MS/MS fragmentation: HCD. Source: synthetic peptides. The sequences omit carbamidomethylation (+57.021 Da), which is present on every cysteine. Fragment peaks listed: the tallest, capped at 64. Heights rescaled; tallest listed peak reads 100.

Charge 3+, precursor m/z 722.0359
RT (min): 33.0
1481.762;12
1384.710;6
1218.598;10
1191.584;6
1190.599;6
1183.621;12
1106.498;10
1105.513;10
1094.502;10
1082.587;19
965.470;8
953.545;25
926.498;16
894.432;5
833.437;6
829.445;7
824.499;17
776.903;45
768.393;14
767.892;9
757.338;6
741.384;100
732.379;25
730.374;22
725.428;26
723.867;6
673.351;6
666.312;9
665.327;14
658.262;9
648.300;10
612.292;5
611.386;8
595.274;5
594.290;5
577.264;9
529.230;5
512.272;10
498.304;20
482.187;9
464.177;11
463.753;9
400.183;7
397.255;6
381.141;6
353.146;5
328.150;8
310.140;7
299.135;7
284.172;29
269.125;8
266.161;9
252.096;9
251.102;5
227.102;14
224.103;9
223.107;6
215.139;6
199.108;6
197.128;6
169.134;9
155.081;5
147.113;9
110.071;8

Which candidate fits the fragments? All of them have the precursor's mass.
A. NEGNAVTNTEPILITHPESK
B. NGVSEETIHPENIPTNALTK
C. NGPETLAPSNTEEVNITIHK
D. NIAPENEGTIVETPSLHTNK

Best fit: C
Tally of matched b and y ions: 1 for A, 1 for B, 17 for C and 1 for D.

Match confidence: 99%
Peak assignments:
- immonium H, 110.07
- y1, 147.11
- internal GP, 155.08
- internal TL-H2O, 197.13
- internal PE-CO, 199.11
- internal TL, 215.14
- internal PE, 227.10
- b3-NH3, 252.10
- y2-H2O, 266.16
- b3, 269.13
- y2, 284.17
- internal PSN, 299.14
- internal PET-H2O, 310.14
- internal PET, 328.15
- b4-NH3, 381.14
- y3, 397.26
- internal PSNT, 400.18
- b5-NH3, 482.19
- y4, 498.30
- internal PETLA, 512.27
- b6-H2O, 594.29
- b6-NH3, 595.27
- y5, 611.39
- b6, 612.29
- b7-H2O, 665.33
- b7-NH3, 666.31
- y6, 725.43
- y13-H2O 2+, 732.38
- y13 2+, 741.38
- y14-H2O 2+, 767.89
- y14-NH3 2+, 768.39
- y14 2+, 776.90
- y7, 824.50
- y15 2+, 833.44
- y8, 953.55
- y9, 1082.59
- y10, 1183.62
- y12, 1384.71
- y13, 1481.76